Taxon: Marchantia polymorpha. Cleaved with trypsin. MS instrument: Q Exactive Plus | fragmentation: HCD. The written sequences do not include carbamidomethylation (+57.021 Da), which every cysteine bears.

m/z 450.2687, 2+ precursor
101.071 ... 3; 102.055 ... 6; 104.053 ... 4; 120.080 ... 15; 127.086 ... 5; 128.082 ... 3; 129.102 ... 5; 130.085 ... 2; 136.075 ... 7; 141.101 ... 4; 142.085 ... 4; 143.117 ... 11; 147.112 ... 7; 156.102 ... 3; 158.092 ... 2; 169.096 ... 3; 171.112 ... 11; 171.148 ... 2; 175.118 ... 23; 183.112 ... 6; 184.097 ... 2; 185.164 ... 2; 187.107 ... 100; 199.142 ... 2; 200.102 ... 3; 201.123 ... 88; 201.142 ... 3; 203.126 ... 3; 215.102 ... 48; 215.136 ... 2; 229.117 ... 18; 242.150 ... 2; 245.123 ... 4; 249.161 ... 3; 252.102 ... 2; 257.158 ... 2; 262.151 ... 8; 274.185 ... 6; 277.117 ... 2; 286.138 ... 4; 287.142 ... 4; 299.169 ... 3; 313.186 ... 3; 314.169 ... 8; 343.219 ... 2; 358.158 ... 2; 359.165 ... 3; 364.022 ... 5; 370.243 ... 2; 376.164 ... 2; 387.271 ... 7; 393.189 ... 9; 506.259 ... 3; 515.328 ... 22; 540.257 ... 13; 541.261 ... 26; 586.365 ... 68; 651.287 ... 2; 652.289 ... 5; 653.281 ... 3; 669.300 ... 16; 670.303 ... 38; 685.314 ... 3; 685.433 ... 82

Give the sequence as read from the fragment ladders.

The uncharged mass of the precursor at m/z 450.2687 (2+) is 898.523 Da.

y series, reading in from the C-terminus, initial value water plus a proton (19.018):
y1 175.118: +156.100 = R
y2 274.185: +99.067 = V
y3 387.271: +113.086 = L/I
y4 515.328: +128.057 = Q
y5 586.365: +71.037 = A
y6 685.433: +99.068 = V
Last y ion to whole peptide (MH+): 214.10 = a gap, perhaps D + V

b ladder (N-terminus first), start = proton (1.007):
b2 215.102: +214.095 = a gap, perhaps D + V
b3 314.169: +99.067 = V

Reading, N- to C-terminus: <gap 214.095>VAQLVR (unresolved stretches are given as masses). I and L are not distinguished.

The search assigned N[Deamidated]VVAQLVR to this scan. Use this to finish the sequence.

214.095: N[Deamidated]V, 214.095 by calculation
Peptide mass: 898.524 Da (calculated).

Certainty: secure
Annotated peaks: a(2) 187.107, y(6) 685.433, y(5) 586.365, b(2) 215.102, y(1) 175.118, y(4) 515.328, internal VA 171.112, internal VA-CO 143.117, b(3) 314.169, y(3) 387.271, y(2) 274.185, imm(Q) 101.071, internal VAQ 299.169, internal AQ 200.102, internal AQL 313.186, y(6)^2 343.219, y(2)-NH3 257.158, y(3)-NH3 370.243, y(1)-NH3 158.092, internal QL 242.150, internal VV-CO 171.148, internal VV 199.142